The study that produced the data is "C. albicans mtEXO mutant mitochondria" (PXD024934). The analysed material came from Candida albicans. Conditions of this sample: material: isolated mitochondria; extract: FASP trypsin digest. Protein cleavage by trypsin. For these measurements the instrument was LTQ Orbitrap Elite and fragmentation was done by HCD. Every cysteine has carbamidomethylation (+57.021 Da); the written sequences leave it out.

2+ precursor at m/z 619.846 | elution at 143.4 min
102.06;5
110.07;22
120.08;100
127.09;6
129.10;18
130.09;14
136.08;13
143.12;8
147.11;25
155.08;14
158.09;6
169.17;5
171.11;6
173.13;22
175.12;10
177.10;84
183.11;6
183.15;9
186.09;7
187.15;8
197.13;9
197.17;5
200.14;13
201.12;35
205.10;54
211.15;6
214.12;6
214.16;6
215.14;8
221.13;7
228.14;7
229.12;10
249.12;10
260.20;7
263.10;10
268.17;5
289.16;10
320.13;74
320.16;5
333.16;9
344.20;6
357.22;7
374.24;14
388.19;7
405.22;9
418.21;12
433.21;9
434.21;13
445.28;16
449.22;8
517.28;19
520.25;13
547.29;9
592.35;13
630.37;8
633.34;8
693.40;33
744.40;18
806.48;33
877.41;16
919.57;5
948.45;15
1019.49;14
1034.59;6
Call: GFDILTFANIK (prob. 99%)
Mods: none; Intensity explained: 66%; Bonds covered: 9 of 10; Protein's organism: Candida albicans; Precursor neutral mass: 1237.677 Da
Peaks accounted for: immonium F (120.08), a2 (177.10), b3 (320.13), b2 (205.10), DI-CO internal (201.12), y7 (806.48), y6 (693.40), y1 (147.11), y1-H2O (129.10), y4 (445.28), y1-NH3 (130.09), y3 (374.24), TFAN internal (434.21), y5 (592.35), NI-CO internal (200.14), FD internal (263.10), TF internal (249.12), DI internal (229.12), FAN internal (333.16), LT-H2O internal (197.13), LT internal (215.14), LT-CO internal (187.15), y2 (260.20), NI internal (228.14), TF-CO internal (221.13), AN internal (186.09), y3-NH3 (357.22), AN-CO internal (158.09), y9 (1034.59), TFA internal (320.16), y8 (919.57)